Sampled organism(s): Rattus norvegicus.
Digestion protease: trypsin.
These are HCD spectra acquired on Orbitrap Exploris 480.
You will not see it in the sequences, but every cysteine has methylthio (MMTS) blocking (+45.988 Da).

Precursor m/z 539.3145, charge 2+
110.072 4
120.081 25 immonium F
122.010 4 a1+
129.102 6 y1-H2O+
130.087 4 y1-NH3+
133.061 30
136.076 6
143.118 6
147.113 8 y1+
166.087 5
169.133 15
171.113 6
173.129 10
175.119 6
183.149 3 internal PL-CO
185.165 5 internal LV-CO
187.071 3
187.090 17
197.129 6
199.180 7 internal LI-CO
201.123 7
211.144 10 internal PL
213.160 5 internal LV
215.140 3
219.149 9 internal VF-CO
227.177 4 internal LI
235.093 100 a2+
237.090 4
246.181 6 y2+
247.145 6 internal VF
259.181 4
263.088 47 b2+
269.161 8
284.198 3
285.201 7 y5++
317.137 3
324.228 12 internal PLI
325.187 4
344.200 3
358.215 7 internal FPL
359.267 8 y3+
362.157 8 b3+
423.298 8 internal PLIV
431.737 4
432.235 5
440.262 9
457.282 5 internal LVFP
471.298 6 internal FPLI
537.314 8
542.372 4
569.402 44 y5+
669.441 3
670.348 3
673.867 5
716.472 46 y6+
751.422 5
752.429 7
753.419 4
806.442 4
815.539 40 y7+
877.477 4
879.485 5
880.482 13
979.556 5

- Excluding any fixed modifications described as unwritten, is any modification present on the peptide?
  No, nothing to report.

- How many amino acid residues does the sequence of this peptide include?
  9 residues.

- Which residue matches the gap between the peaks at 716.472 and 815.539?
  Gap: 99.067 | Match: valine (V) | Residue mass: 99.068

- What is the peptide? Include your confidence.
  CLVFPLIVK
Probability: 0.99

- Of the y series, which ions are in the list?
  y1, y2, y3, y5, y6 and y7.

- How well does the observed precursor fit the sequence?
  We calculate m/z 539.3136, so the error is +1.7 ppm.